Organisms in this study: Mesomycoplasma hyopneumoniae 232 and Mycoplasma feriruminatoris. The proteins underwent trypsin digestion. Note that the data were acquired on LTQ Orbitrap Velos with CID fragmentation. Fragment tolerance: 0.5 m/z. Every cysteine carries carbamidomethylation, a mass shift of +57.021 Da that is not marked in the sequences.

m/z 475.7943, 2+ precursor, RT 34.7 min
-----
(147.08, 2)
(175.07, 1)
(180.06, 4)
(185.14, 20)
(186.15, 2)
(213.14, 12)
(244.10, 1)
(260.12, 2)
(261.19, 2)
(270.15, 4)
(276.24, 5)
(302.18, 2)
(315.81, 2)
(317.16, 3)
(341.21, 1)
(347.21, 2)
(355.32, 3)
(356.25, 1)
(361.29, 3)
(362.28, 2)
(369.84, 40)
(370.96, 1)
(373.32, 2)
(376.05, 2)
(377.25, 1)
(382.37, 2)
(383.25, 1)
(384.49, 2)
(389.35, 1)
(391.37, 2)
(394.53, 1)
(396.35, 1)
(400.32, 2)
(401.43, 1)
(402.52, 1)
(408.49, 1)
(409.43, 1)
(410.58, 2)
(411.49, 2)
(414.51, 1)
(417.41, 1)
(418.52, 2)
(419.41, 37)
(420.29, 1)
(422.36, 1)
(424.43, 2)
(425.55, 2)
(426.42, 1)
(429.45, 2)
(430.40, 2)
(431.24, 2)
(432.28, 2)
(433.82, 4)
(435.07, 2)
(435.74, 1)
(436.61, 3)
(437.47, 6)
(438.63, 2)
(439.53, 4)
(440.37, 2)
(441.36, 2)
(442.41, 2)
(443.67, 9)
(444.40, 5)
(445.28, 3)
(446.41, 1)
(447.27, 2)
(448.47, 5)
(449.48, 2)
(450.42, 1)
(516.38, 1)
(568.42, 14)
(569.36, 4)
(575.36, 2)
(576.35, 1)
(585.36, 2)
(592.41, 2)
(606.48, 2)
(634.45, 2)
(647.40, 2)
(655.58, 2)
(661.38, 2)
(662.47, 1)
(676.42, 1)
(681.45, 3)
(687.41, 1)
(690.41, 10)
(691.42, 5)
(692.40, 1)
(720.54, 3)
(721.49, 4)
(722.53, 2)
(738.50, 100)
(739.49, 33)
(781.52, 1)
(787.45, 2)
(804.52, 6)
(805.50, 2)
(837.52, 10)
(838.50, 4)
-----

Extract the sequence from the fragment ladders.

Precursor: m/z 475.7943; charge: 2+; neutral mass: 949.574 Da.

y ions: C-terminus first, starting mass water plus a proton (19.018):
y(n) 317.16: +298.14 = a gap that this step does not resolve
y(n) 568.42: +251.26 = a gap (could be H + N, in either order)
y(n) 681.45: +113.03 = L/I
y(n) 738.50: +57.05 = G
y(n) 837.52: +99.02 = V
From the last y ion to the whole peptide (MH+): 113.06 = L/I

Beginning at a proton (1.007), read the b ions from the N-terminus:
b2 213.14: +212.13 = a gap (could be D + P, or L/I + V, in either order)
b3 270.15: +57.01 = G
b(n) 691.42: +421.27 = a gap that this step does not resolve
b(n) 804.52: +113.10 = L/I
From the last b ion to the whole peptide (MH+ - H2O): 128.05 = K/Q

Given the precursor mass, the b ion at 691.42 and the y ion at 317.16 break bonds that are 56.99 apart: G

What the steps support is LVGL[gap 251.26]GL(K/Q); they leave the rest open. Each L may be isoleucine.

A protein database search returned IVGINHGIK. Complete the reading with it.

251.26 Da is NH, whose residues add up to 251.102.
Whole peptide: calculated 949.571 Da, measured 949.574.

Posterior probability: 0.99
Marked peaks: a2 at 185.14 | b2 at 213.14 | b3 at 270.15 | y3 at 317.16 | a4 at 355.32 | y7(2+) at 369.84 | y8(2+) at 419.41 | y5 at 568.42 | y5 isotope at 569.36 | y6 at 681.45 | b7 at 691.42 | b7 isotope at 692.40 | y7-NH3 at 721.49 | y7-NH3 isotope at 722.53 | y7 at 738.50 | y7 isotope at 739.49 | b8 at 804.52 | b8 isotope at 805.50 | y8 at 837.52 | y8 isotope at 838.50